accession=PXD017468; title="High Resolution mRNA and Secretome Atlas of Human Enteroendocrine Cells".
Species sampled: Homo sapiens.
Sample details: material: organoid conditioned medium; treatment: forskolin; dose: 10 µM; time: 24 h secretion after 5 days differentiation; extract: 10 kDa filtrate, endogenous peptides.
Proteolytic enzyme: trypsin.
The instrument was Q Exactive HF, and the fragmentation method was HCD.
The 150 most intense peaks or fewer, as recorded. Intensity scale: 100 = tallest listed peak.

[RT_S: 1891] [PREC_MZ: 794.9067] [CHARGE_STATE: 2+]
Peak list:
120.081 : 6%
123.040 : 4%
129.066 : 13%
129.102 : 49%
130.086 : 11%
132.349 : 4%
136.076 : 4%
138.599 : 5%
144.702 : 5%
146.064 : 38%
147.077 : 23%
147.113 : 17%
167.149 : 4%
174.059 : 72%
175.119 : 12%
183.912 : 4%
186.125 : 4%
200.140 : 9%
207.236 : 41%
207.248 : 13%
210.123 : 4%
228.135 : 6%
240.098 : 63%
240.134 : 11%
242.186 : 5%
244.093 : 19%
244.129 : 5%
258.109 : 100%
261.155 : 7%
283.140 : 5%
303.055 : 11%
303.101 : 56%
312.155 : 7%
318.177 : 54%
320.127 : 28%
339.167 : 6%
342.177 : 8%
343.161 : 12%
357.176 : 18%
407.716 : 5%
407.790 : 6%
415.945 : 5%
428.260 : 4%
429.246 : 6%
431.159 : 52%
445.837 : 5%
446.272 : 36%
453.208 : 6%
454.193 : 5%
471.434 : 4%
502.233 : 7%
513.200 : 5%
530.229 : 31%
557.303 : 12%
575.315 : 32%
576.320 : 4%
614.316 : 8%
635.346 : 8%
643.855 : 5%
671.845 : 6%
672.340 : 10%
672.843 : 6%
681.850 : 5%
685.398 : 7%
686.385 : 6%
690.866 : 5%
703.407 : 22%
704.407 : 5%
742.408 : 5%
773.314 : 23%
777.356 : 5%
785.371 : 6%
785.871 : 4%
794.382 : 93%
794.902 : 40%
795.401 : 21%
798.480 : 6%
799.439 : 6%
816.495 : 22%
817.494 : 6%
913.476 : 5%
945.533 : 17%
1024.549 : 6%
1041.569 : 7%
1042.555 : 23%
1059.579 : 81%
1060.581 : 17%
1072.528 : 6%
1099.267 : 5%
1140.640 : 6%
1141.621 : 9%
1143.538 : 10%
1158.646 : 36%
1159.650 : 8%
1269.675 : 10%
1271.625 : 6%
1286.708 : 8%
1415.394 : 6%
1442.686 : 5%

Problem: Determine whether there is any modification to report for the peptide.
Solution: Modified: yes (acetylation on the N-terminus).

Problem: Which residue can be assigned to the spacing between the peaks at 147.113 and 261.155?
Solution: Difference 114.042, in line with asparagine (N) (residue mass 114.043).

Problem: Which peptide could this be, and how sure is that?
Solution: [+42.0106]-MEQVNELKEKGNK (prob. 99%)

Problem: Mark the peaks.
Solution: {"147.113": "y1", "261.155": "y2", "318.177": "y3", "446.272": "y4", "575.315": "y5", "703.407": "y6", "816.495": "y7", "945.533": "y8", "1059.579": "y9", "1158.646": "y10", "1286.708": "y11", "643.855": "y11++", "174.059": "b1", "303.101": "b2", "431.159": "b3", "530.229": "b4", "773.314": "b6", "1143.538": "b9", "1271.625": "b10", "1442.686": "b12", "129.102": "y1-H2O", "130.086": "y1-NH3", "244.129": "y2-NH3", "428.260": "y4-H2O", "429.246": "y4-NH3", "557.303": "y5-H2O", "685.398": "y6-H2O", "686.385": "y6-NH3", "798.480": "y7-H2O", "1041.569": "y9-H2O", "1042.555": "y9-NH3", "1140.640": "y10-H2O", "1141.621": "y10-NH3", "1269.675": "y11-NH3", "635.346": "y11-NH3++", "513.200": "b4-NH3", "146.064": "a1", "502.233": "a4", "794.902": "parent++", "186.125": "internal KG", "200.140": "internal QV-CO", "228.135": "internal QV", "240.098": "internal EQ-H2O", "242.186": "internal LK", "244.093": "internal NE", "258.109": "internal EQ", "339.167": "internal EQV-H2O", "342.177": "internal QVN", "343.161": "internal VNE", "357.176": "internal EQV", "576.320": "y5 13C", "704.407": "y6 13C", "795.401": "parent++ 13C", "817.494": "y7 13C", "1060.581": "y9 13C", "1159.650": "y10 13C"}

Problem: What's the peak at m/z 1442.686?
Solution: m/z 1442.686 is b12: the first 12 residues (MEQVNELKEKGN), charge 1+.

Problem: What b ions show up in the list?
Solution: b1, b2, b3, b4, b6, b9, b10 and b12.

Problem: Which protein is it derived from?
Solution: Stress-induced-phosphoprotein 1 (STIP1, P31948), residues 1 to 13.

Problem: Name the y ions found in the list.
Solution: y1, y2, y3, y4, y5, y6, y7, y8, y9, y10 and y11.